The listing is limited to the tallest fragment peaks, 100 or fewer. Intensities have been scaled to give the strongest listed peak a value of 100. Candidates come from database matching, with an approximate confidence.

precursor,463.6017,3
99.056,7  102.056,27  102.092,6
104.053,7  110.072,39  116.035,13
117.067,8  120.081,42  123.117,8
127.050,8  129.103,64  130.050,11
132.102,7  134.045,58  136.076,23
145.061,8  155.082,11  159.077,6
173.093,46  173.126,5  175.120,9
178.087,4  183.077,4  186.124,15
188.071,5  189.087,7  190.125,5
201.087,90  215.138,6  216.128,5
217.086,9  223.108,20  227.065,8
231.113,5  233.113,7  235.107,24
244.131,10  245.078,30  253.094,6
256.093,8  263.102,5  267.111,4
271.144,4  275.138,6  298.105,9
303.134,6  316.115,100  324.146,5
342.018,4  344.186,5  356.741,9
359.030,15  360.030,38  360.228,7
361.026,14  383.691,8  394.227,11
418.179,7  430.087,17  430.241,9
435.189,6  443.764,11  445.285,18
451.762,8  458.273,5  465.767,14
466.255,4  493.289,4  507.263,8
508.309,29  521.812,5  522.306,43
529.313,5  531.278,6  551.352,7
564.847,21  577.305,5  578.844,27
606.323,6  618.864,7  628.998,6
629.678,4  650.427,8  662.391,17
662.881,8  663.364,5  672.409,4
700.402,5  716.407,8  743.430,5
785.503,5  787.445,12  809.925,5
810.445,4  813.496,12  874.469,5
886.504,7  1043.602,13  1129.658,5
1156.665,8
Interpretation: TGGKYVPRAILVD
Confidence in the match: firm
Mods: none
Molecular formula: C63H105N17O18
Bonds covered: 9 of 12
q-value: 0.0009
Protein: Tubulin beta chain (TUBB, P07437)
Measured neutral mass: 1387.783 Da
Residues whose order the peaks leave open: T1-G2, G3-K4, P7-R8
Labelled peaks: 134.045 [y1], 233.113 [y2], 159.077 [b2], 344.186 [b4], 507.263 [b5], 606.323 [b6], 430.241 [b8++], 465.767 [b9++], 1043.602 [b10], 522.306 [b10++], 1156.665 [b11], 578.844 [b11++], 116.035 [y1-H2O], 136.076 [imm(Y)]

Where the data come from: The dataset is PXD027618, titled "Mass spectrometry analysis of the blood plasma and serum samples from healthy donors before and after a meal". The sample was prepared from Homo sapiens. Serum mixed with guanidine hydrochloride; peptides separated from proteins by 10 kDa ultrafiltration; desalted on C18 SPE; nano-LC-MS/MS on Q Exactive HF, label-free. Sample details: material: blood serum; clinical group: healthy; extract: endogenous peptides (below 10 kDa ultrafiltrate, C18 desalted). Peptides analyzed as is, no protease digest. Mass spectrometer used: Q Exactive HF.